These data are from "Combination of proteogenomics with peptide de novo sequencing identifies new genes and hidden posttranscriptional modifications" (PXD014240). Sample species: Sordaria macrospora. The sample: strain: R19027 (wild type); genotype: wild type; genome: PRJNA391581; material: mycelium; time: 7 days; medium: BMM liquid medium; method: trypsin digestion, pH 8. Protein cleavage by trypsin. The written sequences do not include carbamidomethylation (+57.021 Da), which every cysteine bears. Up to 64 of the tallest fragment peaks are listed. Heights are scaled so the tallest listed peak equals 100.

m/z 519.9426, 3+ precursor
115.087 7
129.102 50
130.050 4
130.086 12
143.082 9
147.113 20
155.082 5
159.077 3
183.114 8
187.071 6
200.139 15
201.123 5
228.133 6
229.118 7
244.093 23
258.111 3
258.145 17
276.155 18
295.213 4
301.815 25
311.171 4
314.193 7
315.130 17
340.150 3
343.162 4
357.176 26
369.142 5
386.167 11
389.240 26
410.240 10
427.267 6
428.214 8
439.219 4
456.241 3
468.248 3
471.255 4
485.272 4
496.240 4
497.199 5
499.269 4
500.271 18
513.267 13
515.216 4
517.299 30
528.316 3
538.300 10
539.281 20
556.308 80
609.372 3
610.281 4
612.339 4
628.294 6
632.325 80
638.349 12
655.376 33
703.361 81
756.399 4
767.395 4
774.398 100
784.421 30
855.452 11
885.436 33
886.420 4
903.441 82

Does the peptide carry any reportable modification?
None to report.

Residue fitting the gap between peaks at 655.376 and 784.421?
The gap equals 129.045 and corresponds to glutamate (E), which has a residue mass of 129.043.

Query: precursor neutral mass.
With 1.00728 as the proton mass, (m/z − 1.00728) × 3 = 1556.806 Da.

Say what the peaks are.
y1 at 147.11, y2 at 276.16, y3 at 389.24, y4 at 517.30, y5 at 632.33, y6 at 703.36, y7 at 774.40, y8 at 903.44, b2 at 200.14, b4 at 427.27, b5 at 556.31, b6 at 655.38, b7 at 784.42, b8 at 855.45, y1-18 at 129.10, y1-17 at 130.09, y2-18 at 258.15, y4-17 at 500.27, y8-18 at 885.44, y8-17 at 886.42, b2-17 at 183.11, b3-18 at 295.21, b4-17 at 410.24, b5-18 at 538.30, b5-17 at 539.28, b6-17 at 638.35, b7-17 at 767.40, a5 at 528.32, int(AA-28) at 115.09, int(AA) at 143.08, int(AD-28) at 159.08, int(AD) at 187.07, int(EV-28) at 201.12, int(LN) at 228.13, int(EV) at 229.12, int(NE) at 244.09, int(AAD) at 258.11, int(ADQ) at 315.13, int(NEV) at 343.16, int(LNE) at 357.18, int(AADQ) at 386.17, int(ADQL) at 428.21, int(KLNE) at 485.27

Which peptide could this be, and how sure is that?
#1 AKLNEVEAADQLEK: 0.99

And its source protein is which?
Probable Xaa-Pro aminopeptidase P (SMACR_08089, A0A8S8ZKU6), residues 422 to 435.